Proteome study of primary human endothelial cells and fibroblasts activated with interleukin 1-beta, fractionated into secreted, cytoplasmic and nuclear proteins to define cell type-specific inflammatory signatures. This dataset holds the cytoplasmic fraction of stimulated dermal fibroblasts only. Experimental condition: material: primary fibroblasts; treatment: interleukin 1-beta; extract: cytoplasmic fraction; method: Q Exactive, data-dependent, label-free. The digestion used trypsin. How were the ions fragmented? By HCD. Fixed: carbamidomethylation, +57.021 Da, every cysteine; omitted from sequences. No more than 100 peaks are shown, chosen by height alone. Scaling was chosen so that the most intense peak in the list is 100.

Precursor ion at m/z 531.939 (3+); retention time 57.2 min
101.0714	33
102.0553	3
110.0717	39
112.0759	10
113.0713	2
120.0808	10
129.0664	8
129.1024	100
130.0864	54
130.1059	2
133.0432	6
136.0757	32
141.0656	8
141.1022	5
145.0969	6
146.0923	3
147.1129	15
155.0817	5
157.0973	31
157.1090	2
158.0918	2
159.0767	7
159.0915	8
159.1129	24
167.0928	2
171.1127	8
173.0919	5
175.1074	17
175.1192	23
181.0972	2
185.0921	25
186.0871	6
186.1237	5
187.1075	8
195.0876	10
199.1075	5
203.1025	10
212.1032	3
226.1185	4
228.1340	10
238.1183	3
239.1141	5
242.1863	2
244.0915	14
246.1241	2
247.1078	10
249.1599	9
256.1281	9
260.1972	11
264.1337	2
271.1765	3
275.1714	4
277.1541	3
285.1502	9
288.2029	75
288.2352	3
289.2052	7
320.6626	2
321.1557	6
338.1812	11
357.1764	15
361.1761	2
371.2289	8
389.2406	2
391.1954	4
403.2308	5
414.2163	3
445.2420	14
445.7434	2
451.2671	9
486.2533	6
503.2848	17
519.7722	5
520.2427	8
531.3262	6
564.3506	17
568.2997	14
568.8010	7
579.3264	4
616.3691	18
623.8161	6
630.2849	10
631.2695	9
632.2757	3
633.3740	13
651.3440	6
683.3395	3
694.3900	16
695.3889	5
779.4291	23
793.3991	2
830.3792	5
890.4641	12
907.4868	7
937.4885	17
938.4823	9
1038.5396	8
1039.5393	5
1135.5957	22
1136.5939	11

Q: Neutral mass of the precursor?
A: The calculation (m/z − 1.00728) × 3 returns 1592.795 Da.

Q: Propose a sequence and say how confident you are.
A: TTAGQPTGWYKDLR (99%)

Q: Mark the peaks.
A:
| m/z | ion |
|---|---|
| 101.0714 | imm. Q |
| 136.0757 | imm. Y |
| 157.1090 | y1-H2O |
| 158.0918 | y1-NH3 |
| 159.0915 | imm. W |
| 175.1074 | a2 |
| 175.1192 | y1 |
| 185.0921 | b2-H2O |
| 203.1025 | b2 |
| 256.1281 | b3-H2O |
| 271.1765 | y2-NH3 |
| 288.2029 | y2 |
| 289.2052 | y2 iso1 |
| 403.2308 | y3 |
| 519.7722 | y8^2 |
| 568.2997 | y9^2 |
| 568.8010 | y9^2 iso1 |
| 623.8161 | y10-NH3^2 |
| 694.3900 | y5 |
| 695.3889 | y5 iso1 |
| 937.4885 | y7 |
| 1038.5396 | y8 |
| 1039.5393 | y8 iso1 |
| 1135.5957 | y9 |
| 1136.5939 | y9 iso1 |

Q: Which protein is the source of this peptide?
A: N-sulphoglucosamine sulphohydrolase (SGSH, P51688), residues 415 to 428.

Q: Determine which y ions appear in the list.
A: y1, y2, y3, y5, y7, y8 and y9.

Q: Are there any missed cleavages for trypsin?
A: 1, C-terminal to K11.